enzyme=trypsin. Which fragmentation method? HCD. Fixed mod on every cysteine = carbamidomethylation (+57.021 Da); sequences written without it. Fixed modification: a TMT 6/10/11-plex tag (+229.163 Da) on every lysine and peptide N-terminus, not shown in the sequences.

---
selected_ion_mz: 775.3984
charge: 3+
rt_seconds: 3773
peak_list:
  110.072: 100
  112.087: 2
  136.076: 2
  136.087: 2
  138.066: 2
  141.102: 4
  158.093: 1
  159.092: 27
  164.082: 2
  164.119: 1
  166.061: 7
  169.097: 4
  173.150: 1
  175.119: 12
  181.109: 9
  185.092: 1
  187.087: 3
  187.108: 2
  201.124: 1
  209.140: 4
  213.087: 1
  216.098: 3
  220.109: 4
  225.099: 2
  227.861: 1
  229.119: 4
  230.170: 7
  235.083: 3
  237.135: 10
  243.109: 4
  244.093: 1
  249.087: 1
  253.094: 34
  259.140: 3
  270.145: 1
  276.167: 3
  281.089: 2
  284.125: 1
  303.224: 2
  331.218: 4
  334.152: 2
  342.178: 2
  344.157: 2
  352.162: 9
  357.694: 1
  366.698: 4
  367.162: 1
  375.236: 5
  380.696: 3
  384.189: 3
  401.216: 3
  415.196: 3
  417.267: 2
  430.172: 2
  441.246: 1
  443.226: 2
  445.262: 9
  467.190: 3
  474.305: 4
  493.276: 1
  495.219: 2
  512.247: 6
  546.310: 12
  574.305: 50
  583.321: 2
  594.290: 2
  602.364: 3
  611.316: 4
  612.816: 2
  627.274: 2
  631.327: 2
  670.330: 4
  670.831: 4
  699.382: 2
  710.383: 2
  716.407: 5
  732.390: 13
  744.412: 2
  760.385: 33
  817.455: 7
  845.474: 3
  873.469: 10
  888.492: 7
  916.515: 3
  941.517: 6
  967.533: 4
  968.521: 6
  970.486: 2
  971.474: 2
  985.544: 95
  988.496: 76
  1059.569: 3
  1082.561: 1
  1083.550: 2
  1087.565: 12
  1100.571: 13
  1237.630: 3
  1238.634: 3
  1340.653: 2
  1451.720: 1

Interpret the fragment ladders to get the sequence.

With a charge of 3+, the precursor at m/z 775.3984 amounts to 2323.173 Da as a neutral molecule.

With water plus a proton (19.018) as the starting point, the y ladder from the C-terminus reads:
y1 175.119: +156.101 = R
y2 276.167: +101.048 = T
y3 375.236: +99.069 = V
y4 474.305: +99.069 = V
y5 602.364: +128.059 = Q
y6 716.407: +114.043 = N
y7 817.455: +101.048 = T
y8 888.492: +71.037 = A
y9 985.544: +97.052 = P
y10 1100.571: +115.027 = D
y11 1237.630: +137.059 = H
y13 1451.720: +214.090 = maybe D + V; order not shown
Gap from the last y ion to MH+: 872.46 = residues not identified by this step

b series, N-terminal end first, starting from the mass of a proton (1.007):
b1 331.218: +330.211 = T with the terminal +229.16
b2 445.262: +114.044 = N
b3 574.305: +129.043 = E
b4 760.385: +186.080 = W
b5 873.469: +113.084 = L/I
b6 988.496: +115.027 = D
b7 1087.565: +99.069 = V

Answer: the peptide is TNEWIDVHDPATNQVVTR, with calculated mass 2323.176 Da. The mass differences alone cannot distinguish L from I.

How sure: 0.99
Fragment annotation:
110.072,immonium H
112.087,immonium R-NH3
141.102,int(PA-CO)
158.093,y1-NH3
159.092,immonium W
169.097,int(PA)
175.119,y1
185.092,int(DP-CO)
201.124,int(VT)
209.140,int(VH-CO)
213.087,int(DP)
216.098,int(TN)
225.099,int(HD-CO)
229.119,int(ID)
230.170,intact tag
237.135,int(VH)
243.109,int(NQ)
244.093,int(NE)
253.094,int(HD)
259.140,y2-NH3
270.145,int(PAT)
276.167,y2
284.125,int(DPA)
303.224,a1
331.218,b1
342.178,int(NQV)
344.157,int(TNQ)
352.162,int(DVH)
375.236,y3
384.189,int(PATN)
415.196,int(WID)
417.267,a2
430.172,int(NEW)
441.246,int(NQVV)
443.226,int(TNQV)
445.262,b2
467.190,int(DVHD)
474.305,y4
493.276,y9 2+
512.247,int(PATNQ)
546.310,a3
574.305,b3
602.364,y5
611.316,int(PATNQV)
612.816,b8 2+
670.330,b9 2+
670.831,b9 2+ isotope
699.382,y6-NH3
716.407,y6
732.390,a4
760.385,b4
817.455,y7
845.474,a5
873.469,b5
888.492,y8
967.533,y9-H2O
968.521,y9-NH3
970.486,b6-H2O
971.474,b6-NH3
985.544,y9
988.496,b6
1059.569,a7
1082.561,y10-H2O
1083.550,y10-NH3
1087.565,b7
1100.571,y10
1237.630,y11
1238.634,y11 isotope
1451.720,y13